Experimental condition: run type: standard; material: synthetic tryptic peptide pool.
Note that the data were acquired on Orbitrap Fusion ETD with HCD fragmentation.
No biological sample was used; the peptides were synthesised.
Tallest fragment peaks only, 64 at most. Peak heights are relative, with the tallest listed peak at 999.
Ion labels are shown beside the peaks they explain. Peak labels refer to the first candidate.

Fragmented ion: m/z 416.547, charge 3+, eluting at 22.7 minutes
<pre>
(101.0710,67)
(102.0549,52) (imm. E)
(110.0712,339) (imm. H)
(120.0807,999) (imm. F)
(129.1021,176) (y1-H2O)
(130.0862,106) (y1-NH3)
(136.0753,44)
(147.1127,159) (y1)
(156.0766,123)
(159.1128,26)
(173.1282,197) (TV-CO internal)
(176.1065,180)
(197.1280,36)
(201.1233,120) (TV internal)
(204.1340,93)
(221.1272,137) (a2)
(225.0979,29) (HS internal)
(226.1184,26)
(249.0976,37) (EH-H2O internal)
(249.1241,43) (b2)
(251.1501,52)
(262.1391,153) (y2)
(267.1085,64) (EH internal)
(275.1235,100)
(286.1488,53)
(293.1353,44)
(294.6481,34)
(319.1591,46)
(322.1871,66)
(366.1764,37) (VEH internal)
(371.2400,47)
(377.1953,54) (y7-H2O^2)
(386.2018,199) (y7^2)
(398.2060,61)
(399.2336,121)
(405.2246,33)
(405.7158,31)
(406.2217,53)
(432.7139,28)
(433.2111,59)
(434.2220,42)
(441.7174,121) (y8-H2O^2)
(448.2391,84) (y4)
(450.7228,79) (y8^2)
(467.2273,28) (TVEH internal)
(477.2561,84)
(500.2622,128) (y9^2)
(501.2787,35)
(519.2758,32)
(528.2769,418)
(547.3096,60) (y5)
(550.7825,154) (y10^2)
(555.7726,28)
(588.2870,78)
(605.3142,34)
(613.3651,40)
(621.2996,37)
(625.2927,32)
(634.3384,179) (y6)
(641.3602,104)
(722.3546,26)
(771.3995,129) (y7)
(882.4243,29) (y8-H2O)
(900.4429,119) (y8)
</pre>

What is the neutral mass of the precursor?
The m/z less the proton mass (1.00728), all multiplied by 3, is 1246.619 Da.

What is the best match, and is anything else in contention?
  FTVEHSVSVDK, secure, 99%